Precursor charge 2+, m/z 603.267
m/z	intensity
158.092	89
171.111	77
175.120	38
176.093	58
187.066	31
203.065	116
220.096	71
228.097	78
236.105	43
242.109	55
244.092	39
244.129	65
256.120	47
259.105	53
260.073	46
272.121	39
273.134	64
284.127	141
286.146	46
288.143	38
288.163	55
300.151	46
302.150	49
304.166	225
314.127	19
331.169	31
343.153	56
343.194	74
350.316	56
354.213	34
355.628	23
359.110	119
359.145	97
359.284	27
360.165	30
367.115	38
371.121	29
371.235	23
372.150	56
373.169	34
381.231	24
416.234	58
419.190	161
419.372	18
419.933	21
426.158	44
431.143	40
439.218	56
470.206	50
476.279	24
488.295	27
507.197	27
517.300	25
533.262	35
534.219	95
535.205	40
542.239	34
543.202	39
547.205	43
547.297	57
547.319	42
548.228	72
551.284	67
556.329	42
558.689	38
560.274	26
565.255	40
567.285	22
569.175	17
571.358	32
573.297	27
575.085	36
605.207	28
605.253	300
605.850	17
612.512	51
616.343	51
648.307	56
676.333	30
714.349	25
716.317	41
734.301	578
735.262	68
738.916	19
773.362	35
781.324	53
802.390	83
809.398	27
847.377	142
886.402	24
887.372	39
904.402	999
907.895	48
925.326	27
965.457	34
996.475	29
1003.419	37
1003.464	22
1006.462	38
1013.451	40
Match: DSVGIEADDER, 0.99
PTMs: none
Chemical formula: C47H76N14O23
Share of listed intensity explained: 47%
Cleavages seen: 9 of 10
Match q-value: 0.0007
Measured neutral mass: 1204.519 Da
Termini: one end was not made by the enzyme
Stretches of unproven order: D1-S2
Peak labels: 158.09 = y1-NH3 | 175.12 = y1 | 203.07 = b2 | 244.13 = SVG internal | 284.13 = b3-H2O | 286.15 = y2-H2O | 304.17 = y2 | 419.19 = y3 | 431.14 = EADD internal | 534.22 = y4 | 605.25 = y5 | 734.30 = y6 | 847.38 = y7 | 886.40 = y8-H2O | 887.37 = y8-NH3 | 904.40 = y8 | 1003.46 = y9

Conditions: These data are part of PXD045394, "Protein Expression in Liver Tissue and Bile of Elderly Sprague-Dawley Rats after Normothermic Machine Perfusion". Sample source (organism): Rattus norvegicus. Conditions of this sample: strain: Sprague-Dawley; material: liver tissue. The protease used was trypsin. The experiment used impact II as its mass spectrometer.